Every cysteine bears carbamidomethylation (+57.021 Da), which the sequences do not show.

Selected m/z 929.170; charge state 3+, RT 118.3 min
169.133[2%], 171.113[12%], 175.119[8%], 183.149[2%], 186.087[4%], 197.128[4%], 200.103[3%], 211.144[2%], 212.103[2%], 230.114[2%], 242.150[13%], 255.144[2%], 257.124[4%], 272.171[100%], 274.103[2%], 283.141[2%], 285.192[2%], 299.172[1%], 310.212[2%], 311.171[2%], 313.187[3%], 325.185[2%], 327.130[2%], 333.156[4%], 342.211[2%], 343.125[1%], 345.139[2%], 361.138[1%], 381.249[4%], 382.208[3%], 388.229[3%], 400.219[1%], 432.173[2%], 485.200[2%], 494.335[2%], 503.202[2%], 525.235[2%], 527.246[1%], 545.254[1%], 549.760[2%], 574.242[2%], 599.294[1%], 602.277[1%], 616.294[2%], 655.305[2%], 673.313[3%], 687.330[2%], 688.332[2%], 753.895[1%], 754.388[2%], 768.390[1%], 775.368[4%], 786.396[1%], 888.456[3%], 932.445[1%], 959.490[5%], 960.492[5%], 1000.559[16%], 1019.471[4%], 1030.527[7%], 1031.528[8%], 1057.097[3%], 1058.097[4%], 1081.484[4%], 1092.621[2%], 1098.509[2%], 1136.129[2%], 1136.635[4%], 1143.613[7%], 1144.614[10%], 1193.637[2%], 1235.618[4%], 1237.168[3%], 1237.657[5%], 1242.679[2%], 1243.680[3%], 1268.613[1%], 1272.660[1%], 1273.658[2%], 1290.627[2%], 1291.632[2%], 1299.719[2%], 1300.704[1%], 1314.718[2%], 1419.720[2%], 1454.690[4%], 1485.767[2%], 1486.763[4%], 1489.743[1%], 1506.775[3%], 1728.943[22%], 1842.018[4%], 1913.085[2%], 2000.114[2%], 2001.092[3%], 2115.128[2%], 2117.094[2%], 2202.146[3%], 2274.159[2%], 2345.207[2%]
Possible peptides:
1) AVAASDSALPVLALPFAAPTQPGRPDPR (0.90)
Modified residues: none
Molecular formula: C125H201N35O37
Theoretical neutral mass: 2784.4923 Da
Protein's organism: Ruegeria pomeroyi
Neutral mass: 2784.488 Da
Residues whose order the peaks leave open: A1-V2, P10-L14, P15-D26
Peak identities: 169.133 is internal PV-CO | 171.113 is b_2 | 175.119 is y_1 | 183.149 is internal LP-CO | 197.128 is internal PV | 211.144 is internal LP | 212.103 is internal TQ-H2O | 230.114 is internal TQ | 242.150 is b_3 | 255.144 is y_2-NH3 | 272.171 is y_2 | 274.103 is internal ASD | 283.141 is internal QPG | 285.192 is a_4 | 310.212 is internal LPV | 313.187 is b_4 | 345.139 is internal AASD | 361.138 is internal ASDS | 381.249 is internal ALPV | 382.208 is b_5-H2O | 400.219 is b_5 | 494.335 is internal PVLAL | 602.277 is b_7 | 655.305 is b_8-H2O | 673.313 is b_8 | 753.895 is y_14++ | 768.390 is b_9-H2O | 786.396 is b_9 | 1000.559 is y_19++ | 1057.097 is y_20++ | 1092.621 is y_21++ | 1136.129 is y_22++ | 1136.635 is y_22++ isotope | 1193.637 is y_23++ | 1237.168 is y_24++ | 1489.743 is y_14-NH3 | 1506.775 is y_14 | 2000.114 is y_19
Further peaks fit a co-eluting peptide: AQGLGDAVIAALSANDAAAR, 2+, precursor 927.99. Ions: 200.103 is b_2 | 257.124 is b_3 | 388.229 is y_4 | 688.332 is y_7 | 775.368 is y_8 | 888.456 is y_9 | 959.490 is y_10 | 1030.527 is y_11 | 1143.613 is y_12 | 1242.679 is y_13 | 1485.767 is y_16

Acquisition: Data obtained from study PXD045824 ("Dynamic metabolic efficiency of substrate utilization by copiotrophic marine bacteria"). The study's record names Alteromonas macleodii and Ruegeria pomeroyi DSS-3. Experimental condition: strain: DSS-3; material: cells; medium: acetate. The proteins underwent trypsin digestion. The instrument used was Orbitrap Fusion.